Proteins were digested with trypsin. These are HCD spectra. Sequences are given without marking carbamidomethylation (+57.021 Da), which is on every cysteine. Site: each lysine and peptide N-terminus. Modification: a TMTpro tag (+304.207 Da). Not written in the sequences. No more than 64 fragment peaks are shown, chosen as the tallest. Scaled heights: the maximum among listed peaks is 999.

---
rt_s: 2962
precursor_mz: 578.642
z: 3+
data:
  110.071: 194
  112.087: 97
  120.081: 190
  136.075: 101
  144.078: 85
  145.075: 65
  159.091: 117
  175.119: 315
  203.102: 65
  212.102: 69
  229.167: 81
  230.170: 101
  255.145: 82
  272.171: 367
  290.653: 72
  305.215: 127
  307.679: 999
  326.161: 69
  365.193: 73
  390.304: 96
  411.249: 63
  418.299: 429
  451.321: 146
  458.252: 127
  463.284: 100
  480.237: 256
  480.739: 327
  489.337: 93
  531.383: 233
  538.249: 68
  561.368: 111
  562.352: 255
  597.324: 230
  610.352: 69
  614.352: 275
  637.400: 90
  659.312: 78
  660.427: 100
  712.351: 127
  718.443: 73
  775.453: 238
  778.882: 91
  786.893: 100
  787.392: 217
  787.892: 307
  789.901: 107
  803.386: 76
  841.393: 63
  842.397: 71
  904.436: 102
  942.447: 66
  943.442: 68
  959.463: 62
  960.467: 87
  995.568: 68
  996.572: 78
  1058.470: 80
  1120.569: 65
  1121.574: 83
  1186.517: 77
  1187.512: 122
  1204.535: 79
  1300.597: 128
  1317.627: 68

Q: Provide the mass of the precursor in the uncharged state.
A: 1732.904 Da, which is the difference m/z − 1.00728 multiplied by 3.

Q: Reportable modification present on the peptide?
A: No, none to report.

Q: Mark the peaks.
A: Imm-R-NH3 = 112.09, Imm-W = 159.09, y1+ = 175.12, y2-NH3+ = 255.15, y2+ = 272.17, whole tag = 305.22, y4++ = 307.68, y5++ = 365.19, a1+ = 390.30, y3-NH3+ = 411.25, b1+ = 418.30, y7++ = 480.24, b2+ = 531.38, y4-NH3+ = 597.32, y4+ = 614.35, b3+ = 660.43, y5-NH3+ = 712.35, b4+ = 775.45, y6-NH3+ = 841.39, y7-NH3+ = 942.45, y7+ = 959.46, b7+ = 1120.57, b7+ isotope = 1121.57, y9-NH3+ = 1186.52

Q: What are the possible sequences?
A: LIEDTEDWRPR
ID confidence: very high, 99%